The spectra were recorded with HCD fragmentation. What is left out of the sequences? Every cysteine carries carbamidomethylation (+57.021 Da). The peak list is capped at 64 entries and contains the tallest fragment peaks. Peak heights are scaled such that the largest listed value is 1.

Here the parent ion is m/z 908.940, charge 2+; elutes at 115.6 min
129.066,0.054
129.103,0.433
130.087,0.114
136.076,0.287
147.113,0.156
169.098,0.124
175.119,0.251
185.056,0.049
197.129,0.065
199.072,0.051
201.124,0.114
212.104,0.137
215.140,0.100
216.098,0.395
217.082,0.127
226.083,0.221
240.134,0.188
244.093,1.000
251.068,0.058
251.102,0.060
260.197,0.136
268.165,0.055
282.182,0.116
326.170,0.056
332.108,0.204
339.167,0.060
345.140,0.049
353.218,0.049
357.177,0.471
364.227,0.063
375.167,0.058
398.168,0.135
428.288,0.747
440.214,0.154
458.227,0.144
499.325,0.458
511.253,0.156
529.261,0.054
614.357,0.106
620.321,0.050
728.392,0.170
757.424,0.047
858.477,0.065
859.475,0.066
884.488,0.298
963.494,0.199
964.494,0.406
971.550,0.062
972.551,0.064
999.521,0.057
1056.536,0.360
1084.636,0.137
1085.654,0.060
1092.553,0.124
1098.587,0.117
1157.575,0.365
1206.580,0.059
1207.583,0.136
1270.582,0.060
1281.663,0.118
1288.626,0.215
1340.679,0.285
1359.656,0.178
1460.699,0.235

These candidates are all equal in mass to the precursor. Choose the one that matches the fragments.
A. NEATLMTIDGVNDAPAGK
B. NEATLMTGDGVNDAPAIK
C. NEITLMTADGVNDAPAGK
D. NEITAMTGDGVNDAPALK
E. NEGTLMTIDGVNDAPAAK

NEITAMTGDGVNDAPALK (D). Looking at matched b and y ions, we get 6 for A, 13 for B, 6 for C, 17 for D and 2 for E.

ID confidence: confident
Fragment annotation: 129.103 (y1-H2O) | 130.087 (y1-NH3) | 147.113 (y1) | 169.098 (int. AP) | 197.129 (int. IT-H2O) | 215.140 (int. IT) | 216.098 (a2) | 226.083 (b2-H2O) | 240.134 (int. APA) | 244.093 (b2) | 260.197 (y2) | 282.182 (int. PAL) | 339.167 (b3-H2O) | 353.218 (int. APAL) | 357.177 (b3) | 398.168 (int. NDAP) | 428.288 (y4) | 440.214 (b4-H2O) | 458.227 (b4) | 499.325 (y5) | 511.253 (b5-H2O) | 529.261 (b5) | 614.357 (y6) | 728.392 (y7) | 884.488 (y9) | 999.521 (y10) | 1056.536 (y11) | 1157.575 (y12) | 1288.626 (y13) | 1359.656 (y14) | 1460.699 (y15)